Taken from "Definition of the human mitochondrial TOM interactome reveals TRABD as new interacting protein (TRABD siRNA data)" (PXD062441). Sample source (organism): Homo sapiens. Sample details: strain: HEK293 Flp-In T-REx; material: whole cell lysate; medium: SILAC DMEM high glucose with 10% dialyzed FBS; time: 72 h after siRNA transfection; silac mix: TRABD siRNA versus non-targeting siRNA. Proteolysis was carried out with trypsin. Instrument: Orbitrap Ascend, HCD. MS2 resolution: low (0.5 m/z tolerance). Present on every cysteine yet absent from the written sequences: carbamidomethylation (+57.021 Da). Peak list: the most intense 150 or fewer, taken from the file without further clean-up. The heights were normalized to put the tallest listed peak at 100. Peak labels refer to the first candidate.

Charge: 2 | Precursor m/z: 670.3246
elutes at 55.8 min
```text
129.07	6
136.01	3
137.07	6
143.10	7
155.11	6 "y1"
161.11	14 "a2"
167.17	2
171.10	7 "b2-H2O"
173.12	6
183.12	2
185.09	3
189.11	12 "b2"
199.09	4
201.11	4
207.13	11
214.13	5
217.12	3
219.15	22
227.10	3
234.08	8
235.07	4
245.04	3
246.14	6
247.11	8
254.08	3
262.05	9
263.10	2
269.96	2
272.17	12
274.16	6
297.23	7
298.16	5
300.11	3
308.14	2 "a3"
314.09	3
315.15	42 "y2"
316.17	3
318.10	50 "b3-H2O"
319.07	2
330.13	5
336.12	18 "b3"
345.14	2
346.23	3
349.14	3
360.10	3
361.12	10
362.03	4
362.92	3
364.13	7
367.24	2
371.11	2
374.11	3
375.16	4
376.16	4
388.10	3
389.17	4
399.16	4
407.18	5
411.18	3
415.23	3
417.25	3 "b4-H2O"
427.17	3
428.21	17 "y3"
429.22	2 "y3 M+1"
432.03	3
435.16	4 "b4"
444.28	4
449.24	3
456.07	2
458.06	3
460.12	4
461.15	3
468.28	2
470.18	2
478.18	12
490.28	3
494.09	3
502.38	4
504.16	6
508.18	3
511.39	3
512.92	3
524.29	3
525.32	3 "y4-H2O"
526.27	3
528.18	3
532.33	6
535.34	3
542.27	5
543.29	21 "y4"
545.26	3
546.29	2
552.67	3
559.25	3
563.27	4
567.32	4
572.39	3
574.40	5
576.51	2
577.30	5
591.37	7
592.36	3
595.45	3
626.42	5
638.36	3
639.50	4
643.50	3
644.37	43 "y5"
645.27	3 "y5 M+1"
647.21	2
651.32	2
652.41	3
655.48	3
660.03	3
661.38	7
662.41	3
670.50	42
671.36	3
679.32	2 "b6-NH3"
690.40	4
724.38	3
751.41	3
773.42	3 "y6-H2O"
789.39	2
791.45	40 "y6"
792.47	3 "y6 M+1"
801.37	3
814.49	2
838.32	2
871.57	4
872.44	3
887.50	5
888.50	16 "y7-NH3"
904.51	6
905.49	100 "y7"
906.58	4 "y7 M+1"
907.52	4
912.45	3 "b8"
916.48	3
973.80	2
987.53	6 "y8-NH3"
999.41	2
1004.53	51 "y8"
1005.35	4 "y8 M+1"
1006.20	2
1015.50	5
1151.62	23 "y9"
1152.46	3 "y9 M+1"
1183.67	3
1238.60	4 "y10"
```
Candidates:
1) TSFVNFTDICK(+8)	99%
Modifications: a heavy SILAC label on K11
Calculated mass: 1338.6369 Da
Cleavages seen: 10 of 10
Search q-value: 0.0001
From protein: Eukaryotic translation initiation factor 2 subunit 2 (EIF2S2, P20042)
Protein positions: 217-227
Organism: Homo sapiens